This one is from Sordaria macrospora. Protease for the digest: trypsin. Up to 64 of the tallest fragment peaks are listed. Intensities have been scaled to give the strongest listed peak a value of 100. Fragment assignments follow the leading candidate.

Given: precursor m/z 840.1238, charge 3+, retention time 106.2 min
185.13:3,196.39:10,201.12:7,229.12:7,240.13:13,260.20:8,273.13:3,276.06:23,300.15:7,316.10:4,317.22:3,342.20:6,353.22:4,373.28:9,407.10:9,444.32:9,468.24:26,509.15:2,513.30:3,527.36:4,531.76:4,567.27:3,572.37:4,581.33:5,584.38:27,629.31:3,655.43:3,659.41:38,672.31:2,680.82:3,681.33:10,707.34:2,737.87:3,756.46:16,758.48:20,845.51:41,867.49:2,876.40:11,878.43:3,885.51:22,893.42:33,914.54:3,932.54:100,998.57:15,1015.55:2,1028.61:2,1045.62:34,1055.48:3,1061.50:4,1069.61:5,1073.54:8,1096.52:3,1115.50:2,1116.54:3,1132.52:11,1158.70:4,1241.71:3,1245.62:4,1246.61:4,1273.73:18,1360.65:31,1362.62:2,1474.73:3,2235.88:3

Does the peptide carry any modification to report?
No, nothing to report.

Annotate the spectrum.
260.20 y2+
373.28 y3+
444.32 y4+
572.37 y5+
659.41 y6+
758.48 y7+
845.51 y8+
932.54 y9+
1045.62 y10+
1158.70 y11+
1273.73 y12+
707.34 b6+
893.42 b7+
1061.50 b9+
1132.52 b10+
1245.62 b11+
1360.65 b12+
680.82 b12++
1073.54 b20++
914.54 y9-H2O+
1028.61 y10-NH3+
876.40 b7-NH3+
1115.50 b10-NH3+
672.31 b12-NH3++
185.13 internal AI
201.12 internal LS
229.12 internal ID
240.13 internal PAA
300.15 internal AID
342.20 internal IDI
353.22 internal PAAI
468.24 internal PAAID
581.33 internal PAAIDI

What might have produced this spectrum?
YTKAENWPAAIDILSSVSQALLK
Reliability: confident
Looks chimeric with: DC(cam)MLTEEYSFATALETAGPLGIK (3+, m/z 839.73): b2+ 276.06, y3+ 317.22, b3+ 407.10, y5+ 527.36, y6+ 584.38, y8+ 756.46, y9+ 885.51, y13+ 1241.71